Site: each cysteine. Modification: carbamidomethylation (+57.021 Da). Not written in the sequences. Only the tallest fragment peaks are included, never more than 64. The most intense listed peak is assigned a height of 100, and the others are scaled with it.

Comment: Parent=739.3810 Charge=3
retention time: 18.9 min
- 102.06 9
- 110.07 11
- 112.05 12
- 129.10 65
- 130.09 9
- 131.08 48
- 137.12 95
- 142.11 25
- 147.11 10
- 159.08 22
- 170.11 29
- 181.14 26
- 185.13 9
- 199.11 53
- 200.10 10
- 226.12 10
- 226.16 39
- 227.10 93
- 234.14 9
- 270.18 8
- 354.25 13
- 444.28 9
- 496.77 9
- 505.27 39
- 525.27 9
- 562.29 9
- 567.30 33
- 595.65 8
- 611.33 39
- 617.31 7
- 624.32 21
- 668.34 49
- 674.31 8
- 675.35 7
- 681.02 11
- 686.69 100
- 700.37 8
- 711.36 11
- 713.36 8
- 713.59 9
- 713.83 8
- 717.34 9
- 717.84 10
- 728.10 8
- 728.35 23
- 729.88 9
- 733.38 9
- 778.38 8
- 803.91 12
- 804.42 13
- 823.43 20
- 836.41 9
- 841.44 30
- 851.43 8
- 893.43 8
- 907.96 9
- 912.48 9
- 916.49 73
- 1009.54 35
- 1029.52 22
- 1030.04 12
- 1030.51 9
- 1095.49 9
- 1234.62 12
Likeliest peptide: SAPEPKKPEENPASKFSSASK
How sure: very likely, 90%
Modified residues: none
Formula: C96H154N26O34
Calculated monoisotopic mass: 2215.1121 Da
From protein: Eukaryotic translation initiation factor 4B (EIF4B, P23588)
Measured neutral mass: 2215.121 Da
Order not fixed by the main ion series: S1-A2, P3-E4, P5-K6, K7-E10, S14-A19
Fragment ions: {"686.69": "y19(3+)", "916.49": "y17(2+)", "129.10": "y1-H2O", "131.08": "a2", "505.27": "y10(2+)", "1009.54": "y10", "841.44": "y8", "1029.52": "y19(2+)", "159.08": "b2", "823.43": "y8-H2O", "354.25": "int(PKK)", "803.91": "y15(2+)", "1234.62": "y12-H2O", "147.11": "y1", "130.09": "y1-NH3", "234.14": "y2", "102.06": "E immonium", "907.96": "y17-NH3(2+)", "562.29": "y11(2+)", "733.38": "precursor-H2O(3+)", "912.48": "y9"}

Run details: The material is from Homo sapiens. Recorded for this sample: material: cell lysate; method: SILAC, Q Exactive; silac pair: MCF-10A vs MCF-7. Cleaved with trypsin. Fragmentation mode: HCD.